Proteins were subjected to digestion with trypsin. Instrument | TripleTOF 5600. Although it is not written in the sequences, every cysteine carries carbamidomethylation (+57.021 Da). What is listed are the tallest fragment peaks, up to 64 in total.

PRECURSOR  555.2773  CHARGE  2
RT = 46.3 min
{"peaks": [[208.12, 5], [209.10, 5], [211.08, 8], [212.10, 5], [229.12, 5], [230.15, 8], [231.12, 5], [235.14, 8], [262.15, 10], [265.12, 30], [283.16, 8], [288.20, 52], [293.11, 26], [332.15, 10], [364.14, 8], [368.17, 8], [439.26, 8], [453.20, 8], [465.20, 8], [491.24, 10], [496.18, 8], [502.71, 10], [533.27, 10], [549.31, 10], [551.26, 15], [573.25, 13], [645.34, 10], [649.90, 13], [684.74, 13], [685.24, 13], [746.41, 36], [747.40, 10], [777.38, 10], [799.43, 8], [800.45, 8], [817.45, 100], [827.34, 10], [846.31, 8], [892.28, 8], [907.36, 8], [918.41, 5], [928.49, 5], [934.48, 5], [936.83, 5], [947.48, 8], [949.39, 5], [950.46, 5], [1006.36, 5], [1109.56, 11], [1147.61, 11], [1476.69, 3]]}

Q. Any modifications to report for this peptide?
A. Nope.

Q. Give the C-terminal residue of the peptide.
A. That is arginine (R).

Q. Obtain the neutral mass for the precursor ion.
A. A neutral mass of 1108.540 Da follows from (m/z − 1.00728) × 2.

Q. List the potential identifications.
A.
1. YEATLEDLR | 0.95

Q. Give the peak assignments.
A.
m/z 265.12: a2
m/z 288.20: y2
m/z 293.11: b2
m/z 364.14: b3
m/z 465.20: b4
m/z 746.41: y6
m/z 799.43: y7-H2O
m/z 817.45: y7
m/z 928.49: y8-H2O
m/z 1109.56: precursor

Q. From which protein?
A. Keratin 18a, tandem duplicate 2 (LOC110532754, A0A8C7M141), residues 128 to 136.

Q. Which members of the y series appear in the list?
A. y2, y6 and y7.